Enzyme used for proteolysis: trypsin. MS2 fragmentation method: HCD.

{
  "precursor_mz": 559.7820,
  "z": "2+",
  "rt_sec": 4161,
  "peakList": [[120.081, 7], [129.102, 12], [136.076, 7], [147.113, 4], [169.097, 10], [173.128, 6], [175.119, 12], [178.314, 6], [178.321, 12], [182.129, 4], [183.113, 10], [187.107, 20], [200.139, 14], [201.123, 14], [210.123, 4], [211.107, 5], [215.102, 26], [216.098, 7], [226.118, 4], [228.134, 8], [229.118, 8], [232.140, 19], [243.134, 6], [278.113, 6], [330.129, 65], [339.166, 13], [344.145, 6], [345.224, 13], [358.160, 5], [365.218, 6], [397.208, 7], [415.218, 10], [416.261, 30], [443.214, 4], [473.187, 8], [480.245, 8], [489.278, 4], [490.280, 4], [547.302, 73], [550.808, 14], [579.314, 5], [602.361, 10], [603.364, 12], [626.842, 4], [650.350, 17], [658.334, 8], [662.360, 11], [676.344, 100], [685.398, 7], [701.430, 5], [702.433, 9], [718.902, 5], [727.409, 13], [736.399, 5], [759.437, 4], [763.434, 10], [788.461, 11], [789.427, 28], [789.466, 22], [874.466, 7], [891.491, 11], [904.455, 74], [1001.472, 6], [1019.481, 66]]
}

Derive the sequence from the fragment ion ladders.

The 2+ precursor at m/z 559.7820 corresponds to a neutral mass of 1117.549 Da.

Reading from the C-terminal end, the y series starts at water plus a proton (19.018):
y1 175.119: +156.101 = R
y2 232.140: +57.021 = G
y3 345.224: +113.084 = L/I
y4 416.261: +71.037 = A
y5 547.302: +131.041 = M
y6 676.344: +129.042 = E
y7 789.427: +113.083 = L/I
y8 904.455: +115.028 = D
y9 1019.481: +115.026 = D
Last y -> MH+ (whole peptide): 99.08 = V

The b ladder begins at 1.007 (a proton) and is read from the N-terminus:
b2 215.102: +214.095 = perhaps D + V (order unknown)
b3 330.129: +115.027 = D
b4 443.214: +113.085 = L/I

We match the spectrum to VDDLEMAIGR, calculated mass 1117.544 Da. The steps do not tell L from I, so the letters chosen there are not shown by the ladders.

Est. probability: 99%
Assignments: 175.119: y1, 232.140: y2, 345.224: y3, 416.261: y4, 547.302: y5, 676.344: y6, 789.427: y7, 904.455: y8, 1019.481: y9, 215.102: b2, 330.129: b3, 443.214: b4, 658.334: y6-H2O, 1001.472: y9-H2O, 187.107: a2, 415.218: a4, 201.123: int. DL-CO, 229.118: int. DL, 243.134: int. LE, 344.145: int. DDL, 358.160: int. DLE, 473.187: int. DDLE